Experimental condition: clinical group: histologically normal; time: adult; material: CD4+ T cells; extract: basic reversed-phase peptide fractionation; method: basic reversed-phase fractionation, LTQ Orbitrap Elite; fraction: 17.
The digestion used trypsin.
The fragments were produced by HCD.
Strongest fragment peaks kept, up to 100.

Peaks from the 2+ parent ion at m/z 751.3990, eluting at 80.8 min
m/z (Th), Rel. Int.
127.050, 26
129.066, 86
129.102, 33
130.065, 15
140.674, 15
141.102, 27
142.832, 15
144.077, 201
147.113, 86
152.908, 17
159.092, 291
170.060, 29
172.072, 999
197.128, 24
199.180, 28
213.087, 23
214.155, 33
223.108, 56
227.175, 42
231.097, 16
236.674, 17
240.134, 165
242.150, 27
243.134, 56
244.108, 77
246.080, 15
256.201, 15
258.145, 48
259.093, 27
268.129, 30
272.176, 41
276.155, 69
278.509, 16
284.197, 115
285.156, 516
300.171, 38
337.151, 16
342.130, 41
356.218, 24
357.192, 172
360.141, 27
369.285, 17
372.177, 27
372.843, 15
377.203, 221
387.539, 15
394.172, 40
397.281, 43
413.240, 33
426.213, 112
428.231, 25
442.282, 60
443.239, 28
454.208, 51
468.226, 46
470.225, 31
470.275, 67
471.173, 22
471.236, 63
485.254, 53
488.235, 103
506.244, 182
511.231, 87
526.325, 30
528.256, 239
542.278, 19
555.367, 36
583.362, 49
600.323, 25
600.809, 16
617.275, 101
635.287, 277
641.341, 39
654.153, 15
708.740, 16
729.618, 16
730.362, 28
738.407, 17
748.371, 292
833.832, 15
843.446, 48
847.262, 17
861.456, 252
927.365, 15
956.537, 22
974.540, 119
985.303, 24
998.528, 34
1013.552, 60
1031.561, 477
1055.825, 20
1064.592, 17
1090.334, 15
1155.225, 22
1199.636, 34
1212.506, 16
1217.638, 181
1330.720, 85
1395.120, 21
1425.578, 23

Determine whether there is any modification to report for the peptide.
Yes - carbamylation on the N-terminus.

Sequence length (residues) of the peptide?
Length: 12 residues.

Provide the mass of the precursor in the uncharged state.
It is 1500.783 Da, since (m/z − 1.00728) × 2 gives that value.

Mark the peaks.
147.113 → y1 +K
276.155 → y2 +E
377.203 → y3 +T
506.244 → y4 +E
635.287 → y5 +E
748.371 → y6 +I
861.456 → y7 +L
974.540 → y8 +L
1031.561 → y9 +G
1217.638 → y10 +W
1330.720 → y11 +L
172.072 → b1 +[+43.0058]-Q
285.156 → b2 +L
471.236 → b3 +W
528.256 → b4 +G
641.341 → b5 +L
129.102 → y1-H2O
258.145 → y2-H2O
488.235 → y4-H2O
617.275 → y5-H2O
730.362 → y6-H2O
843.446 → y7-H2O
956.537 → y8-H2O
1013.552 → y9-H2O
1199.636 → y10-H2O
600.323 → y10-H2O(2+)
600.809 → y10-NH3(2+)
268.129 → b2-NH3
454.208 → b3-NH3
511.231 → b4-NH3
144.077 → a1
443.239 → a3
199.180 → internal LL-CO
213.087 → internal ET-H2O
227.175 → internal LL
231.097 → internal ET
243.134 → internal IE
244.108 → internal WG
259.093 → internal EE
272.176 → internal LW-CO
284.197 → internal GLL
300.171 → internal LW
342.130 → internal EET-H2O
356.218 → internal LIE
357.192 → internal LWG
360.141 → internal EET
372.177 → internal IEE
397.281 → internal GLLI
470.275 → internal LWGL
159.092 → immonium W

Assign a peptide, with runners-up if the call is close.
[+43.0058]-QLWGLLIEETEK
Probability: 99%
Alternative assignments: none

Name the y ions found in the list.
y1, y2, y3, y4, y5, y6, y7, y8, y9, y10 and y11.